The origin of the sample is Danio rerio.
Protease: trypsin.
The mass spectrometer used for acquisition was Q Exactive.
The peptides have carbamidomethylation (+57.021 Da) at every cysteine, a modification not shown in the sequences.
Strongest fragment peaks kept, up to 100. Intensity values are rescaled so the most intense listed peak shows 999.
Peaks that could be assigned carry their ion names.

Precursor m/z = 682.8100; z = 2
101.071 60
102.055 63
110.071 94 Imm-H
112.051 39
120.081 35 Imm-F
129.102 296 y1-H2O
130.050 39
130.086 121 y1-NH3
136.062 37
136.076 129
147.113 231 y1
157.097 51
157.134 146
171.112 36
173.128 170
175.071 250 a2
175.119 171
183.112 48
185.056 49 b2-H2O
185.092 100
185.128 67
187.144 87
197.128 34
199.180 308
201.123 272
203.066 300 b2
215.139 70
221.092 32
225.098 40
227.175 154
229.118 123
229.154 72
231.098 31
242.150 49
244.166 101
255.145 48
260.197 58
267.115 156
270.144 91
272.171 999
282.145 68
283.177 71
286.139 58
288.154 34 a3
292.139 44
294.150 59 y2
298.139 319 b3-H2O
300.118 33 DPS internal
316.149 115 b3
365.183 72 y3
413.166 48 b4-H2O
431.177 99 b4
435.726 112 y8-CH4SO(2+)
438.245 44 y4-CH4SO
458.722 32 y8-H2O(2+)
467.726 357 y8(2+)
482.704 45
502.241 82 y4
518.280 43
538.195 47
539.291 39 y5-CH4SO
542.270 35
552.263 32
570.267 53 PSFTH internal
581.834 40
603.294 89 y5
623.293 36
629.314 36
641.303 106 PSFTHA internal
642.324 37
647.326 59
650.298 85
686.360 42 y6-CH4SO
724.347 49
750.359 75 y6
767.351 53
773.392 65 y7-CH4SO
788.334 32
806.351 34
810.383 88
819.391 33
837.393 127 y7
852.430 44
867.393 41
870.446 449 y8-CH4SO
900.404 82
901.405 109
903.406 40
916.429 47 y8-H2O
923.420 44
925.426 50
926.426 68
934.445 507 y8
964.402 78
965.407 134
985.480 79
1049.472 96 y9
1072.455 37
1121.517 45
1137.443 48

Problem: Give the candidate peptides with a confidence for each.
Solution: DSLDPSFTHAM(+15.99)K
Confidence in the match: near certain

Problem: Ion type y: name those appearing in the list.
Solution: y1, y2, y3, y4, y5, y6, y7, y8 and y9.

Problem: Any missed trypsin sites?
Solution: No site was missed.

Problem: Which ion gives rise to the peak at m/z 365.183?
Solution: What appears at m/z 365.183 is y3, namely the last 3 residues (AMK), charge 1+.